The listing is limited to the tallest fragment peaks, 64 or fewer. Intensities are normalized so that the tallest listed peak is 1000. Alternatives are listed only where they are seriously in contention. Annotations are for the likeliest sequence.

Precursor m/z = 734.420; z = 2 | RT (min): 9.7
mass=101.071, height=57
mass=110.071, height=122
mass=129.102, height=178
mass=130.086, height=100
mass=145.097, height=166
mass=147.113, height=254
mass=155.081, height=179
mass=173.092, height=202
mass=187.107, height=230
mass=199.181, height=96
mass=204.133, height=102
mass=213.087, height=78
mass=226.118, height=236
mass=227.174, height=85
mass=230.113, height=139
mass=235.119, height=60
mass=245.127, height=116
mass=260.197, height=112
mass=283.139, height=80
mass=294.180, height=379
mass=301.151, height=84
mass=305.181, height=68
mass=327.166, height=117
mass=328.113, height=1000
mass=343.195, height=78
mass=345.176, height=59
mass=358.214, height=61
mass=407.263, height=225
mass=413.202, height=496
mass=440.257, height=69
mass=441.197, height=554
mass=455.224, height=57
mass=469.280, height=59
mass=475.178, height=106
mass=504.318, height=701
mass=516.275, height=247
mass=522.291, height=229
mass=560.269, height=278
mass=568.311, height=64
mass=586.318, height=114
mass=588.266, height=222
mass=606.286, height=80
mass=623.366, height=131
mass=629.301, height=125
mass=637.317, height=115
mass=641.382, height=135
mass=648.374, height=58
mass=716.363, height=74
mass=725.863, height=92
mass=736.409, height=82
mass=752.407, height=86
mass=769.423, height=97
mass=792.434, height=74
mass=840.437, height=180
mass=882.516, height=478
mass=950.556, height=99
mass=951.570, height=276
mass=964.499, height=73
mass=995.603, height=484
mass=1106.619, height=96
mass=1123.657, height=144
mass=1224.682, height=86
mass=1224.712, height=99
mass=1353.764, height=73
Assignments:
ion	m/z
y(1) +K	147.113
y(2) +I	260.197
y(3) +F	407.263
y(4) +P	504.318
y(5) +H	641.382
y(6) +Q	769.423
y(7) +L	882.516
y(8) +L	995.603
y(9) +Q	1123.657
y(10) +T	1224.712
y(11) 2+ +A	648.374
b(2) +AT	173.092
b(4) +AT	345.176
b(6) +QL	586.318
y(1)-H2O	129.102
y(1)-NH3	130.086
y(6)-NH3	752.407
y(9)-NH3	1106.619
b(2)-H2O	155.081
b(3)-H2O	226.118
b(4)-H2O	327.166
b(5)-H2O	455.224
b(6)-H2O	568.311
b(10)-H2O 2+	522.291
a(2)	145.097
LL-CO internal	199.181
LL internal	227.174
TQ internal	230.113
HP internal	235.119
PF internal	245.127
ATQ-H2O internal	283.139
ATQ internal	301.151
TQL internal	343.195
PFI internal	358.214
imm(Q)	101.071
imm(H)	110.071
Best hit: ATATQLLQHPFIK (confident)
Chemical formula: C68H110N18O18; Theoretical neutral mass: 1466.8245 Da; Bonds covered: 11 of 12; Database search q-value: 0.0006; Measured neutral mass: 1466.825 Da

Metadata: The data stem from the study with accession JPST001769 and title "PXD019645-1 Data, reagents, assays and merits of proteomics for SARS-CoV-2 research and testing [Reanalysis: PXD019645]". Proteins were digested with trypsin. The peptides were measured on Orbitrap Fusion Lumos.